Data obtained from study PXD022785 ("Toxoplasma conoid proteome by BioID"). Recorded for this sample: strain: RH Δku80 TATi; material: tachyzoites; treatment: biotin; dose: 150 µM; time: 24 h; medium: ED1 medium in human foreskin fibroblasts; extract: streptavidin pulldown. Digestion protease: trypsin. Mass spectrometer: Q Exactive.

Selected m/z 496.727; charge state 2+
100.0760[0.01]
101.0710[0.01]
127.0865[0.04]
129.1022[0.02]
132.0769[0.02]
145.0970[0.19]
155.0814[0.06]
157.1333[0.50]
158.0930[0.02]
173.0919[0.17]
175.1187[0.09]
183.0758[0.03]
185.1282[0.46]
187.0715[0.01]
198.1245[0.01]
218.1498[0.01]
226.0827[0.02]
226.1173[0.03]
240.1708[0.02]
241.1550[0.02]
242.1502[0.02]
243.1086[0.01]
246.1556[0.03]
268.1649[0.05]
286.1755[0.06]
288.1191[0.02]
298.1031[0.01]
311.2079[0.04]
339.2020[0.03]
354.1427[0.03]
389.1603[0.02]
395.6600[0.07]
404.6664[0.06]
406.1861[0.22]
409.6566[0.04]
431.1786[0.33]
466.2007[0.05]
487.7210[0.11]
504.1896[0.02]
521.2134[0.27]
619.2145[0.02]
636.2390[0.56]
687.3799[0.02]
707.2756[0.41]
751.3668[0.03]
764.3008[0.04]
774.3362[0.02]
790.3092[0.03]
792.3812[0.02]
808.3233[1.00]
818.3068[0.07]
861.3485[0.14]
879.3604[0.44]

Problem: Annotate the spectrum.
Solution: 145.0970 int(AT-CO), 155.0814 int(AT-H2O), 157.1333 a2, 158.0930 y1-NH3, 173.0919 int(AT), 175.1187 y1, 185.1282 b2, 187.0715 int(AD), 246.1556 y2, 268.1649 b3-H2O, 286.1755 b3, 288.1191 int(TAD), 339.2020 b4-H2O, 354.1427 y6++, 389.1603 y3-NH3, 395.6600 y7-H2O++, 404.6664 y7++, 406.1861 y3, 431.1786 y8-H2O++, 487.7210 p-H2O++, 504.1896 y4-NH3, 521.2134 y4, 619.2145 y5-NH3, 636.2390 y5, 707.2756 y6, 790.3092 y7-H2O, 808.3233 y7, 861.3485 y8-H2O, 879.3604 y8

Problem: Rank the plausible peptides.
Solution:
1. IATADDC(cam)AR (99%)

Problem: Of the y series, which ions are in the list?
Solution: y1, y2, y3, y4, y5, y6, y7 and y8.

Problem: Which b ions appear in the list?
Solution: b2 and b3.

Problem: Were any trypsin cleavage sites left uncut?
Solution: No missed cleavages.